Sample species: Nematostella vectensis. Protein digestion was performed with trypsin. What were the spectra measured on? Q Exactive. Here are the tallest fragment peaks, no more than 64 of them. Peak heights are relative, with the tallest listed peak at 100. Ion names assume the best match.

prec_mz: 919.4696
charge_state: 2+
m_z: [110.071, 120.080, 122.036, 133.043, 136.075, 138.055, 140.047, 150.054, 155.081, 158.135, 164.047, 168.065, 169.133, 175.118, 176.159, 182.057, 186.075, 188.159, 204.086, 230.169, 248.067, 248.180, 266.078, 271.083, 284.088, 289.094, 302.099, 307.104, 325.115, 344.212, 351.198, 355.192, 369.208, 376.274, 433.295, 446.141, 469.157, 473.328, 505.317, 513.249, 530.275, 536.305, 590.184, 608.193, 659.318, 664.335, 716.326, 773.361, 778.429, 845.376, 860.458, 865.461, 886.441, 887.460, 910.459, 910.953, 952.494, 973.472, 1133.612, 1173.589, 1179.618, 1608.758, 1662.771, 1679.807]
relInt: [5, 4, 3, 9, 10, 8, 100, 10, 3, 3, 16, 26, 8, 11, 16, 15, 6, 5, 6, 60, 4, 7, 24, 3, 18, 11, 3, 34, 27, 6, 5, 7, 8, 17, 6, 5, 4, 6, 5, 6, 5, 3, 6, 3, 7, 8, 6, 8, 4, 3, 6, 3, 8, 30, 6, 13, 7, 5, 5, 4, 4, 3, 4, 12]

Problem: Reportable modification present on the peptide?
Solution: Yes. To report: a TMT 6/10/11-plex tag on the N-terminus, carbamidomethylation on C10 and a TMT 6/10/11-plex tag on K12.

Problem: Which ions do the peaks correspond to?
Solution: 376.274 = y(1); 505.317 = y(2); 778.429 = y(4); 865.461 = y(5); 952.494 = y(6); 1179.618 = y(8); 344.212 = b(1); 530.275 = b(3); 659.318 = b(4); 773.361 = b(5); 886.441 = b(6); 973.472 = b(7); 1173.589 = b(9); 513.249 = b(3)-NH3; 910.459 = p-H2O^2+; 910.953 = p-NH3^2+; 133.043 = imm. C(cam); 230.169 = cleaved tag

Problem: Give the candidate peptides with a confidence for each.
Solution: (tmt)-NGEENLSSIC(cam)EK(tmt), secure

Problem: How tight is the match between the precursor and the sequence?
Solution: Since the calculated m/z is 919.4719, the error works out to -2.5 ppm.

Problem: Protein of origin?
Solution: protein-serine/threonine phosphatase (NEMVEDRAFT_v1g137089, A7SXS4), residues 296 to 307.

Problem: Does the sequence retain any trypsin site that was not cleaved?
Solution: None were missed.

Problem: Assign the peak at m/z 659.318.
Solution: At m/z 659.318: b(4), corresponding to the first 4 residues (NGEE), charge 1+.